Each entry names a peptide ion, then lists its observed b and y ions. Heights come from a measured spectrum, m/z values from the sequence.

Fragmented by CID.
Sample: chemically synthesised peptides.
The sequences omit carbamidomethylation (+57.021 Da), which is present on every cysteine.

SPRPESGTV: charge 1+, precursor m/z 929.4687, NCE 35
(276.155; 0.01) (y3); (341.193; 0.33) (b3); (363.187; 0.01) (y4); (438.246; 0.05) (b4); (492.230; 0.01) (y5); (567.289; 0.68) (b5); (589.283; 0.57) (y6); (654.321; 0.05) (b6)
(711.342; 0.13) (b7); (745.384; 1.00) (y7); (812.390; 0.31) (b8); (842.437; 0.16) (y8)

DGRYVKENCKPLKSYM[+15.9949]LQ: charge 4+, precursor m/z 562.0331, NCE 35
(165.082; 0.01) (b3^2); (173.056; 0.01) (b2); (240.466; 0.01) (b6^3); (260.160; 0.11) (y2); (283.480; 0.01) (b7^3); (296.148; 0.01) (b5^2); (321.495; 0.01) (b8^3); (329.157; 0.02) (b3)
(360.195; 0.03) (b6^2); (375.211; 0.02) (y9^3); (393.197; 0.02) (y6^2); (407.196; 0.03) (y3); (417.536; 0.07) (b10^3); (424.717; 0.07) (b7^2); (428.554; 0.02) (y10^3); (466.569; 0.04) (y11^3)
(481.738; 0.58) (b8^2); (498.265; 0.25) (y8^2); (509.583; 0.94) (y12^3); (530.280; 0.67) (b13^3); (559.291; 0.01) (b14^3); (561.753; 0.01) (b9^2); (562.313; 0.01) (y9^2); (570.259; 0.05) (y4)
(585.304; 0.05) (y14^3); (591.289; 0.15) (b5); (613.645; 0.13) (b15^3); (625.801; 0.37) (b10^2); (639.658; 0.03) (y15^3); (642.328; 0.45) (y10^2); (657.291; 0.24) (y5); (662.657; 1.00) (b16^3)
(674.327; 0.10) (b11^2); (719.383; 0.11) (b6); (730.869; 0.11) (b12^2); (763.871; 0.08) (y12^2); (785.386; 0.08) (y6); (794.917; 0.06) (b13^2); (827.918; 0.03) (y13^2); (838.433; 0.02) (b14^2)
(848.426; 0.03) (b7); (877.452; 0.01) (y14^2); (898.470; 0.02) (y7); (919.965; 0.03) (b15^2); (962.469; 0.01) (b8); (993.482; 0.01) (b16^2); (995.523; 0.07) (y8); (1037.035; 0.01) (y16^2)
(1050.024; 0.01) (b17^2); (1065.545; 0.01) (y17^2); (1123.618; 0.01) (y9); (1250.595; 0.01) (b10)

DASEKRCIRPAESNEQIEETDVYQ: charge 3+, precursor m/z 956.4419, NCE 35
(310.140; 0.08) (y2); (403.146; 0.01) (b4); (409.208; 0.02) (y3); (424.190; 0.01) (b7^2); (480.732; 0.01) (b8^2); (524.235; 0.01) (y4); (531.241; 0.01) (b5); (558.783; 0.03) (b9^2)
(607.309; 0.01) (b10^2); (625.283; 0.02) (y5); (642.828; 0.01) (b11^2); (687.342; 0.01) (b6); (707.349; 0.05) (b12^2); (754.325; 0.01) (y6); (807.886; 0.02) (b14^2); (847.373; 0.06) (b7)
(872.408; 0.08) (b15^2); (883.368; 0.03) (y7); (936.437; 0.11) (b16^2); (960.457; 0.01) (b8); (992.979; 0.20) (b17^2); (996.452; 0.01) (y8); (1010.977; 0.01) (y17^2); (1057.500; 0.18) (b18^2)
(1116.558; 0.01) (b9); (1122.021; 0.17) (b19^2); (1124.511; 0.02) (y9); (1169.042; 0.02) (y19^2); (1172.545; 0.06) (b20^2); (1213.611; 0.01) (b10); (1230.059; 0.46) (b21^2); (1233.090; 0.03) (y20^2)
(1253.553; 0.01) (y10); (1279.593; 1.00) (b22^2); (1284.648; 0.01) (b11); (1297.611; 0.01) (y21^2); (1341.127; 0.01) (y22^2); (1361.125; 0.58) (b23^2); (1367.596; 0.01) (y11); (1413.690; 0.01) (b12)
(1454.628; 0.01) (y12); (1751.761; 0.01) (y15); (1907.862; 0.01) (y16)

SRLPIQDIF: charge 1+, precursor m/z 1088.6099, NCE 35
(357.224; 0.03) (b3); (454.277; 0.07) (b4); (522.256; 0.01) (y4); (567.361; 0.07) (b5); (635.340; 0.01) (y5); (695.420; 0.04) (b6); (732.393; 0.03) (y6); (810.447; 1.00) (b7)
(845.477; 0.02) (y7); (923.531; 0.09) (b8); (1001.578; 0.01) (y8)

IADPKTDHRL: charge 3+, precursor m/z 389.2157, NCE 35
(132.102; 0.01) (y1); (185.128; 0.08) (b2); (213.135; 0.01) (y3^2); (263.155; 0.01) (b5^2); (270.648; 0.01) (y4^2); (288.203; 0.01) (y2); (300.155; 0.18) (b3); (321.172; 0.01) (y5^2)
(371.193; 0.01) (b7^2); (397.208; 0.01) (b4); (425.262; 0.13) (y3); (433.746; 1.00) (y7^2); (439.722; 0.01) (b8^2); (491.259; 0.43) (y8^2); (517.773; 0.02) (b9^2); (525.303; 0.01) (b5)
(526.778; 0.47) (y9^2); (540.289; 0.01) (y4); (626.351; 0.01) (b6); (641.337; 0.02) (y5); (741.378; 0.01) (b7); (769.432; 0.01) (y6); (866.484; 0.01) (y7); (878.437; 0.01) (b8)

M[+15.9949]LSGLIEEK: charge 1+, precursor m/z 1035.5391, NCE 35
(405.180; 0.34) (b4); (405.198; 0.34) (y3); (518.264; 0.63) (b5); (518.282; 0.63) (y4); (631.348; 0.70) (b6); (631.366; 0.70) (y5); (688.388; 0.54) (y6); (760.391; 0.70) (b7)
(775.420; 1.00) (y7); (888.504; 0.14) (y8); (889.434; 0.66) (b8)

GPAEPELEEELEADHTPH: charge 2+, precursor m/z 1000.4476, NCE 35
(354.177; 0.03) (y3); (355.161; 0.04) (b4); (452.214; 0.01) (b5); (491.236; 0.06) (y4); (581.257; 0.02) (b6); (589.260; 0.01) (y10^2); (606.263; 0.05) (y5); (677.300; 0.11) (y6)
(694.341; 0.05) (b7); (710.323; 0.03) (y12^2); (774.844; 0.01) (y13^2); (806.343; 0.12) (y7); (823.371; 1.00) (y14^2); (823.383; 1.00) (b8); (823.863; 1.00) (b15^2); (874.386; 0.02) (b16^2)
(887.892; 0.20) (y15^2); (919.427; 0.11) (y8); (922.913; 0.02) (b17^2); (923.411; 0.16) (y16^2); (952.426; 0.05) (b9); (971.937; 0.04) (y17^2); (1048.469; 0.07) (y9); (1081.468; 0.05) (b10)
(1177.512; 0.14) (y10); (1194.552; 0.06) (b11); (1306.555; 0.14) (y11); (1323.595; 0.09) (b12); (1394.632; 0.07) (b13); (1419.639; 0.06) (y12); (1509.659; 0.09) (b14); (1548.681; 0.02) (y13)
(1645.734; 0.29) (y14); (1646.718; 0.23) (b15); (1747.766; 0.17) (b16); (1774.777; 0.01) (y15); (1844.818; 0.01) (b17); (1845.814; 0.02) (y16)

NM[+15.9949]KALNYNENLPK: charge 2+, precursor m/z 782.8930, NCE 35
(244.166; 0.27) (y2); (262.086; 0.16) (b2); (357.250; 0.09) (y3); (390.181; 0.12) (b3); (426.208; 0.06) (b7^2); (439.224; 0.04) (y7^2); (461.218; 0.15) (b4); (471.293; 0.19) (y4)
(483.229; 0.05) (b8^2); (496.246; 0.65) (y8^2); (552.788; 0.04) (y9^2); (574.302; 0.22) (b5); (588.306; 0.07) (y10^2); (600.335; 0.18) (y5); (604.772; 0.09) (b10^2); (652.354; 1.00) (y11^2)
(661.314; 0.65) (b11^2); (688.345; 0.28) (b6); (709.840; 0.19) (b12^2); (714.378; 0.42) (y6); (725.872; 0.39) (y12^2); (851.408; 0.12) (b7); (877.441; 0.33) (y7); (965.451; 0.08) (b8)
(991.484; 0.79) (y8); (1094.494; 0.15) (b9); (1104.568; 0.84) (y9); (1175.605; 0.83) (y10); (1208.536; 0.10) (b10); (1303.700; 0.28) (y11); (1321.620; 0.51) (b11); (1418.673; 0.06) (b12)

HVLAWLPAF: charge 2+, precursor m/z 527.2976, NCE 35
(166.086; 0.09) (y1); (211.132; 0.01) (b4^2); (237.123; 0.04) (y2); (237.135; 0.04) (b2); (304.171; 0.01) (b5^2); (334.176; 0.83) (y3); (350.219; 0.02) (b3); (409.240; 0.15) (b7^2)
(421.256; 0.04) (b4); (444.758; 0.46) (b8^2); (447.260; 0.25) (y4); (607.335; 0.27) (b5); (633.340; 0.03) (y5); (704.377; 0.02) (y6); (720.419; 1.00) (b6); (817.461; 0.01) (y7)
(817.472; 0.01) (b7); (888.509; 0.19) (b8); (916.529; 0.01) (y8)